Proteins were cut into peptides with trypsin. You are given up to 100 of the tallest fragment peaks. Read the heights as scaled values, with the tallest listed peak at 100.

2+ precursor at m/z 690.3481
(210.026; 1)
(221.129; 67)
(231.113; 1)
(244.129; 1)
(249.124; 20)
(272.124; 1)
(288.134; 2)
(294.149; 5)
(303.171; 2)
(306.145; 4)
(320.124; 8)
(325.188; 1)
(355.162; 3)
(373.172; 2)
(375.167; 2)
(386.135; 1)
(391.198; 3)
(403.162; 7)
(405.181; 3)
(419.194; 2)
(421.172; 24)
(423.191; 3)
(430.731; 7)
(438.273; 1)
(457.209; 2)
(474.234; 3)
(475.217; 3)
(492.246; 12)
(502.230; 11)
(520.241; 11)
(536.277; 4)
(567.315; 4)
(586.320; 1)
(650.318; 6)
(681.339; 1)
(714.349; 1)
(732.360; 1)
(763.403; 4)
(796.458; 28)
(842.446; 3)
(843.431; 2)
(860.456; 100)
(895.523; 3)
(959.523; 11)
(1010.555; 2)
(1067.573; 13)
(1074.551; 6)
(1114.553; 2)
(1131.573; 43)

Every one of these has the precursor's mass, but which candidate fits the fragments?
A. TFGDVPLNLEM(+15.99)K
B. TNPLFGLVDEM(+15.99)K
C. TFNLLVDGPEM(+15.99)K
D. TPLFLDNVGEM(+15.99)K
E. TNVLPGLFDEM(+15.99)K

A, which is TFGDVPLNLEM(+15.99)K.

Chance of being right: 0.99
Interpreted peaks:
y7	860.456
a2	221.129
y10	1131.573
y7-CH4SO	796.458
b4	421.172
b2	249.124
y10-CH4SO	1067.573
a5	492.246
y8	959.523
b5	520.241
b5-H2O	502.230
internal-FGD	320.124
y7++	430.731
b4-H2O	403.162
y5	650.318
y9	1074.551
y2	294.149
b3	306.145
y4	536.277
y6	763.403
internal-PLNLE	567.315
y3	423.191
y8-CH4SO	895.523
y3-H2O	405.181
y7-H2O	842.446
b3-H2O	288.134
y7-NH3	843.431
y9-CH4SO	1010.555
internal-FGDV	419.194
y10-NH3	1114.553
internal-PLNLEM(+15.99)	714.349
internal-PLN	325.188
internal-PLNL	438.273
internal-GDV	272.124
b2-H2O	231.113
precursor-H2O++	681.339
y5-CH4SO	586.320